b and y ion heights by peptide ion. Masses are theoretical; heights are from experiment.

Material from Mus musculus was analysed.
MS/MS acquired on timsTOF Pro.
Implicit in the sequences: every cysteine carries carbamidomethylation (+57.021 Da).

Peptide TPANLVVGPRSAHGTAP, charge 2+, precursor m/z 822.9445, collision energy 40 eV
384.188   611 [b4]
497.272   330 [b5]
596.340   378 [b6]
695.409   407 [b7]
796.406   388 [y8]
893.459   466 [y9]
950.480   514 [y10]
1049.549   999 [y11]

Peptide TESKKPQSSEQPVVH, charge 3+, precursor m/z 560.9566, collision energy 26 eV
318.130   641 [b3]
451.266   528 [y4]
551.772   219 [b10²⁺]
554.275   999 [y10²⁺]
574.320   625 [b5]
579.325   430 [y5]
615.802   763 [b11²⁺]
618.323   447 [y11²⁺]
713.862   512 [b13²⁺]
725.886   528 [y13²⁺]
763.396   146 [b14²⁺]
790.407   455 [y14²⁺]
795.400   609 [y7]
882.432   512 [y8]

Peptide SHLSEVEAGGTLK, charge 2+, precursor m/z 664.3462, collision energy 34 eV
338.182   587 [b3]
361.245   373 [y3]
418.266   198 [y4]
425.214   428 [b4]
475.287   919 [y5]
546.325   745 [y6]
554.257   428 [b5]
653.325   380 [b6]
675.367   87 [y7]
774.436   293 [y8]
782.368   333 [b7]
853.405   285 [b8]
903.478   500 [y9]
967.448   174 [b10]
990.510   999 [y10]
1103.594   460 [y11]

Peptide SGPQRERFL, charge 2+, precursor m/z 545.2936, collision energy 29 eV
370.172   57 [b4]
435.271   302 [y3]
526.273   597 [b5]
564.314   999 [y4]
655.316   704 [b6]
720.415   459 [y5]
811.417   270 [b7]
848.474   302 [y6]
945.526   352 [y7]
958.485   352 [b8]